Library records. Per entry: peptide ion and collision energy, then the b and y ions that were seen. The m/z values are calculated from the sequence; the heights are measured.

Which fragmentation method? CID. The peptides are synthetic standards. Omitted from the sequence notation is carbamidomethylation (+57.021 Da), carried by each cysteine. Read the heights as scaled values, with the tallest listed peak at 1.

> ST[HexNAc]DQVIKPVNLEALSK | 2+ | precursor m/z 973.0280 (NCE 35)
347.229 = 0.050 y3
392.166 = 0.200 b2
418.266 = 0.170 y4
507.193 = 0.010 b3
536.780 = 0.020 b8^2
547.309 = 0.050 y5
549.830 = 0.010 y10^2
606.372 = 0.010 y11^2
643.335 = 0.040 b10^2
655.906 = 0.040 y12^2
660.393 = 0.040 y6
699.877 = 0.040 b11^2
719.935 = 1.000 y13^2
734.320 = 0.040 b5
774.436 = 0.110 y7
777.448 = 0.170 y14^2
799.917 = 0.020 b13^2
847.404 = 0.010 b6
856.459 = 0.080 b14^2
899.975 = 0.020 b15^2
929.512 = 0.170 y15^2
1072.552 = 0.030 b8
1098.652 = 0.630 y10
1171.620 = 0.020 b9
1211.736 = 0.410 y11
1285.663 = 0.020 b10
1310.804 = 0.140 y12
1398.747 = 0.020 b11
1438.863 = 0.030 y13
1527.790 = 0.070 b12
1553.890 = 0.280 y14
1711.911 = 0.060 b14

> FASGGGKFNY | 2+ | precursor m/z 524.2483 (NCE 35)
182.081 = 0.226 y1
219.113 = 0.377 b2
296.124 = 0.057 y2
306.145 = 0.132 b3
343.169 = 0.170 y6^2
363.166 = 0.038 b4
415.196 = 0.170 y8^2
420.188 = 0.076 b5
433.711 = 0.245 b9^2
443.193 = 0.094 y3
450.714 = 0.113 y9^2
477.209 = 0.019 b6
571.287 = 0.019 y4
605.304 = 0.057 b7
628.309 = 0.094 y5
685.330 = 0.151 y6
742.352 = 0.245 y7
752.373 = 0.113 b8
829.384 = 1.000 y8
866.416 = 0.340 b9
900.421 = 0.038 y9

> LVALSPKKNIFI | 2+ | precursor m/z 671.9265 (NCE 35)
213.160 = 0.190 b2
279.170 = 0.190 y2
284.197 = 0.350 b3
355.234 = 0.020 b7^2
392.254 = 0.020 y3
397.281 = 0.100 b4
419.281 = 0.010 b8^2
430.274 = 0.060 y7^2
473.790 = 0.070 y8^2
476.303 = 0.030 b9^2
484.313 = 0.190 b5
506.297 = 0.020 y4
530.332 = 0.130 y9^2
532.845 = 0.210 b10^2
565.850 = 0.930 y10^2
581.366 = 0.390 b6
606.379 = 1.000 b11^2
615.384 = 0.800 y11^2
634.392 = 0.210 y5
709.461 = 0.020 b7
762.487 = 0.050 y6
837.556 = 0.080 b8
859.540 = 0.590 y7
946.572 = 0.470 y8
951.599 = 0.070 b9
1059.656 = 0.110 y9
1064.683 = 0.410 b10
1130.693 = 0.160 y10
1211.751 = 0.010 b11

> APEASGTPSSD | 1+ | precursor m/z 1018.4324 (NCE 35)
298.140 = 0.156 b3
369.177 = 0.047 b4
405.162 = 0.406 y4
456.209 = 0.109 b5
506.209 = 0.109 y5
513.230 = 0.078 b6
563.231 = 0.047 y6
614.278 = 1.000 b7
650.263 = 0.219 y7
711.331 = 0.031 b8
721.300 = 0.328 y8
798.363 = 0.125 b9
850.342 = 0.094 y9
885.395 = 0.281 b10
947.395 = 0.125 y10

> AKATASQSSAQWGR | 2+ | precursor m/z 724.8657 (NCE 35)
232.140 = 0.100 y2
271.176 = 0.033 b3
372.224 = 0.167 b4
373.196 = 0.033 b8^2
418.220 = 0.333 y3
443.261 = 0.133 b5
452.230 = 0.067 b10^2
460.223 = 0.033 y8^2
530.293 = 0.200 b6
539.257 = 0.100 y10^2
546.278 = 0.267 y4
589.781 = 0.067 y11^2
617.315 = 0.333 y5
625.300 = 0.067 y12^2
637.810 = 0.100 b13^2
658.352 = 0.167 b7
689.347 = 0.267 y13^2
704.347 = 0.400 y6
745.384 = 0.067 b8
791.379 = 0.667 y7
832.416 = 0.067 b9
903.453 = 0.167 b10
919.438 = 0.433 y8
1006.470 = 1.000 y9
1031.512 = 0.167 b11
1077.507 = 0.533 y10
1178.555 = 0.667 y11
1217.591 = 0.067 b12
1249.592 = 0.567 y12
1274.612 = 0.067 b13

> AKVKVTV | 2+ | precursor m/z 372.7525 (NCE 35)
118.086 = 0.040 y1
200.139 = 0.240 b2
219.134 = 0.080 y2
299.208 = 0.070 b3
314.213 = 0.080 b6^2
318.202 = 0.020 y3
337.234 = 0.160 y6^2
427.303 = 0.040 b4
446.297 = 0.130 y4
526.371 = 0.070 b5
545.366 = 1.000 y5
627.419 = 0.120 b6

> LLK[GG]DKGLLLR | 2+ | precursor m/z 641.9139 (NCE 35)
227.175 = 0.010 b2
286.200 = 0.010 y5^2
288.203 = 0.040 y2
385.232 = 0.010 b6^2
401.287 = 0.100 y3
441.774 = 0.010 b7^2
469.313 = 0.240 b3
514.371 = 0.070 y4
528.830 = 1.000 y8^2
571.393 = 0.320 y5
584.340 = 0.440 b4
585.372 = 0.360 y9^2
699.488 = 0.320 y6
712.435 = 0.030 b5
769.457 = 0.080 b6
814.515 = 0.370 y7
882.541 = 0.100 b7
995.625 = 0.060 b8
1056.652 = 0.150 y8
1108.709 = 0.080 b9